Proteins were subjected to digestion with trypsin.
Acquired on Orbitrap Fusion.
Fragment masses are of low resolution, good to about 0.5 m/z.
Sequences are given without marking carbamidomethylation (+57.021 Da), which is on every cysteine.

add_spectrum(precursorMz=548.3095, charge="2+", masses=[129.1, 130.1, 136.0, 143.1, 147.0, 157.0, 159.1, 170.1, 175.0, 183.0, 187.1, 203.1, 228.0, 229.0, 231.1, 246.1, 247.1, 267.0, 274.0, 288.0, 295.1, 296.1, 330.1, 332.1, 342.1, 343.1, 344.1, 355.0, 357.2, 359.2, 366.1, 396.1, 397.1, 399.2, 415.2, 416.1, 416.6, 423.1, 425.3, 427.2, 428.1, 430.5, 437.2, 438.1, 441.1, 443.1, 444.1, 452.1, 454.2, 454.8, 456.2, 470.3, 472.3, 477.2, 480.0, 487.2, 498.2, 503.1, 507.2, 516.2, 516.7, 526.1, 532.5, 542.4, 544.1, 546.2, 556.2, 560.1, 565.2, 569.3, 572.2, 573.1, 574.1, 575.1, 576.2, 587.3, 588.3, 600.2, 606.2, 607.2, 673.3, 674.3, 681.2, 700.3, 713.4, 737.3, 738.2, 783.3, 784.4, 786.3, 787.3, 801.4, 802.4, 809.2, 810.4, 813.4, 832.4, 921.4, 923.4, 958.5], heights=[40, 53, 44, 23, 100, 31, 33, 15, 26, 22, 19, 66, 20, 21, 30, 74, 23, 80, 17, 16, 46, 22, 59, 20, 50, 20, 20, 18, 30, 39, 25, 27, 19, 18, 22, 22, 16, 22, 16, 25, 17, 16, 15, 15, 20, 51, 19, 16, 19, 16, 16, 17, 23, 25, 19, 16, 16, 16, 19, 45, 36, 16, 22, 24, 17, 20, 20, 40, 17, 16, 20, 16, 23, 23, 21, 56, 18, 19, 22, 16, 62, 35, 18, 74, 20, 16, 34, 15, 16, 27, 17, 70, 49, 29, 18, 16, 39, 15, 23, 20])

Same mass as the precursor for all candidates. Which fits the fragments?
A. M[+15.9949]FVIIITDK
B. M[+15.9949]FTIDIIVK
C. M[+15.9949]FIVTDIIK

M[+15.9949]FTIDIIVK, option B. The number of matched b and y ions is 4 for A, 10 for B and 4 for C.

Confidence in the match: secure, 99%
Assignments:
* 129.1 = y1-H2O
* 147.0 = y1
* 246.1 = y2
* 267.0 = a2
* 295.1 = b2
* 359.2 = y3
* 396.1 = b3
* 472.3 = y4
* 569.3 = y5-H2O
* 587.3 = y5
* 588.3 = y5 M+1
* 606.2 = b5-H2O
* 700.3 = y6
* 737.3 = b6
* 784.4 = y7-NH3
* 801.4 = y7